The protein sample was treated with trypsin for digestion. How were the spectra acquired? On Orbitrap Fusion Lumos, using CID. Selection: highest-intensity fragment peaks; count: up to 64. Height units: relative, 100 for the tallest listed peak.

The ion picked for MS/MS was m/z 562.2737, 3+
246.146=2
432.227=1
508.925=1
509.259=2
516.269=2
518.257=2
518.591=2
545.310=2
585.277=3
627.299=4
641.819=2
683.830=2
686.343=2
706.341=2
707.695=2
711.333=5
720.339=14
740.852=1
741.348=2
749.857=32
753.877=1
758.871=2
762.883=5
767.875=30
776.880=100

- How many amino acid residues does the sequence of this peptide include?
  14 residues in total.

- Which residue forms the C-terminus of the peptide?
  Asparagine, symbol N.

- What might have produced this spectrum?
  SVSELPIM(+15.99)HQDWLN, probability 0.90

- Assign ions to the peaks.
  y2	246.146
y3	432.227
b5	516.269
y9(2+)	585.277
b11(2+)	627.299
y10(2+)	641.819
y11(2+)	706.341
b12-18(2+)	711.333
b12(2+)	720.339
y12-18(2+)	740.852
y12-17(2+)	741.348
y12(2+)	749.857
b13-18(2+)	767.875
b13(2+)	776.880

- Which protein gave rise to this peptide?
  Ig gamma-1 chain C region, membrane-bound form (Ighg1, P01869), residues 179 to 192; it is shared, with other genes numbering 4.

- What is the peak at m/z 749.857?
  At m/z 749.857: y12(2+), corresponding to the last 12 residues (SELPIMHQDWLN), charge 2+.

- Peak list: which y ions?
  y2, y3, y9, y10, y11 and y12.